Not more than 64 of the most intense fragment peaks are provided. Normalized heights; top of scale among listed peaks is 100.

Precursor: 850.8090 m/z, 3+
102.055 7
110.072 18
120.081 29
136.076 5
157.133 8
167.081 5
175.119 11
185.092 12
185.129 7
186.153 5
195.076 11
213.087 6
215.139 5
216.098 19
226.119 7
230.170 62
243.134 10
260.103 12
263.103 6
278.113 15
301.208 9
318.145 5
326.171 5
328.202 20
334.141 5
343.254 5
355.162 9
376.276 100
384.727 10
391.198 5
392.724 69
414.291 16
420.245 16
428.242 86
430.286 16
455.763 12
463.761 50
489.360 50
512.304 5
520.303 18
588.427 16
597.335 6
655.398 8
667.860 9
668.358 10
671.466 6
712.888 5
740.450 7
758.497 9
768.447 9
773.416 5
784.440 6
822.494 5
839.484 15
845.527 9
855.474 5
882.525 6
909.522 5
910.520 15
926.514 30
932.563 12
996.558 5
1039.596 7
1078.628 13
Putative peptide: [TMT6plex]-ALP[Oxidation]QEAAIETTAISSSM[Oxidation]VIK[TMT6plex]
Certainty: more likely than not
Annotated peaks: 376.276: y1, 489.360: y2, 588.427: y3, 822.494: y5, 909.522: y6, 996.558: y7, 301.208: b1, 414.291: b2, 655.398: b4, 784.440: b5, 855.474: b6, 926.514: b7, 1039.596: b8, 671.466: y4-CH4SO, 758.497: y5-CH4SO, 845.527: y6-CH4SO, 932.563: y7-CH4SO, 334.141: int. SM[Oxidation]V, 102.055: imm. E, 230.170: intact tag

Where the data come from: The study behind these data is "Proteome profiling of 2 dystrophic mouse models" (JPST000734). Sample origin: Mus musculus. Conditions of this sample: strain: C57BL/6 background; material: tibialis anterior muscle; health: mixed: healthy and Duchenne muscular dystrophy models; multiplexed genotypes: wild type, mdx, mdx52 (3 mice each); fraction: IEF fraction 53. Digestion: trypsin. Instrument = Q Exactive; fragmentation = HCD.